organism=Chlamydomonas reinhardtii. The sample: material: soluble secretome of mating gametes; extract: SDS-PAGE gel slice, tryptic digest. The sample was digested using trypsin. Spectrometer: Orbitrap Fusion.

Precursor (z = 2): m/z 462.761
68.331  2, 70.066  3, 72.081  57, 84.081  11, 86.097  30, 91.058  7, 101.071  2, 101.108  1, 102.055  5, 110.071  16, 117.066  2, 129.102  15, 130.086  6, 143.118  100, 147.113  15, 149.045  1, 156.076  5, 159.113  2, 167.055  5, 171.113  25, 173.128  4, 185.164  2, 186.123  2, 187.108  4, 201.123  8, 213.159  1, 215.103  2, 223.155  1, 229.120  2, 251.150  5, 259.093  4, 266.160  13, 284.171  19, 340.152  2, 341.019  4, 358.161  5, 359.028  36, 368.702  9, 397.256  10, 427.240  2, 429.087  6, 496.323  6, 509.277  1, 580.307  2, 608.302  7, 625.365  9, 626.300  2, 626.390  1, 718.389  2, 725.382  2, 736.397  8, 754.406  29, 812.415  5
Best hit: AVEEVLHK - 0.99
Modifications: none | Elemental formula: C41H69N11O13 | Share of listed intensity explained: 79% | Neutral mass: 923.507 Da | Order taken from the database: none
Ions assigned: 147.11: y1 | 284.17: y2 | 397.26: y3 | 496.32: y4 | 625.37: y5 | 754.41: y6 | 427.24: y7 2+ | 171.11: b2 | 129.10: y1-H2O | 130.09: y1-NH3 | 266.16: y2-H2O | 736.40: y6-H2O | 368.70: y6-H2O 2+ | 143.12: a2 | 185.16: int VL-CO | 201.12: int VE-CO | 213.16: int VL | 223.16: int LH-CO | 229.12: int VE | 251.15: int LH | 259.09: int EE | 340.15: int VEE-H2O | 358.16: int VEE | 72.08: imm(V) | 84.08: imm(K-NH3) | 86.10: imm(L/I) | 101.11: imm(K) | 102.06: imm(E) | 110.07: imm(H)